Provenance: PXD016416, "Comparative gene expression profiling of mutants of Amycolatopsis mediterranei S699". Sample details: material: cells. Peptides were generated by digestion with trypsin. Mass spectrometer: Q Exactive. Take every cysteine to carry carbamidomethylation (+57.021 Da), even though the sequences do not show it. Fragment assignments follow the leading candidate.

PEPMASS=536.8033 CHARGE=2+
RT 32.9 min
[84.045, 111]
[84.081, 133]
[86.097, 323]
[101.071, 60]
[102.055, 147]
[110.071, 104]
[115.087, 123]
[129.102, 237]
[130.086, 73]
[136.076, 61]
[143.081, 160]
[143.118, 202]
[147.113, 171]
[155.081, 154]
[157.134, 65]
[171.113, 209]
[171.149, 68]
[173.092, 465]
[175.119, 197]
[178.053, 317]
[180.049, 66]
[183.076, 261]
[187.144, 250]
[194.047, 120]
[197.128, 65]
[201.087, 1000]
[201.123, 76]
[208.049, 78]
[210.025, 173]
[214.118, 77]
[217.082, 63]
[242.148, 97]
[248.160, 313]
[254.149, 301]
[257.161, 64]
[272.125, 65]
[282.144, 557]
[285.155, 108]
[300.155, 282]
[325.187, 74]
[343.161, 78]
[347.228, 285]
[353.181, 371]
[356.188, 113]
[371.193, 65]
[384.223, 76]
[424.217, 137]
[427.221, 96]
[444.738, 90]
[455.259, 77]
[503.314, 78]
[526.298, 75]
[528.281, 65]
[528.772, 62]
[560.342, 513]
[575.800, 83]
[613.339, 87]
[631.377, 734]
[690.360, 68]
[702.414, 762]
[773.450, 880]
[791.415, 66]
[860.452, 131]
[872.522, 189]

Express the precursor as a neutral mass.
A neutral mass of 1071.592 Da follows from (m/z − 1.00728) × 2.

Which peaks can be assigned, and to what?
147.113 is y1 +K | 248.160 is y2 +T | 347.228 is y3 +V | 503.314 is y5 +GV | 560.342 is y6 +G | 631.377 is y7 +A | 702.414 is y8 +A | 773.450 is y9 +A | 872.522 is y10 +V | 201.087 is b2 +EA | 300.155 is b3 +V | 371.193 is b4 +A | 129.102 is y1-H2O | 130.086 is y1-NH3 | 183.076 is b2-H2O | 282.144 is b3-H2O | 353.181 is b4-H2O | 424.217 is b5-H2O | 102.055 is a1 | 173.092 is a2 | 115.087 is AA-CO internal | 143.081 is AA internal | 143.118 is AV-CO internal | 171.113 is AV internal | 201.123 is VT internal | 214.118 is AAA internal | 242.148 is AVA internal | 285.155 is AGGV internal | 84.045 is Imm-E-H2O | 84.081 is Imm-K-NH3

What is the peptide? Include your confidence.
EAVAAAGGVVTK (99%)

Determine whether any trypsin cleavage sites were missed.
Missed sites: 0.

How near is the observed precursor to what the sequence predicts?
With a calculated m/z of 536.8035, the error comes to -0.4 ppm.

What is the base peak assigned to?
The ion b2 gives the peak at m/z 201.087; it corresponds to the first 2 residues (EA), charge 1+.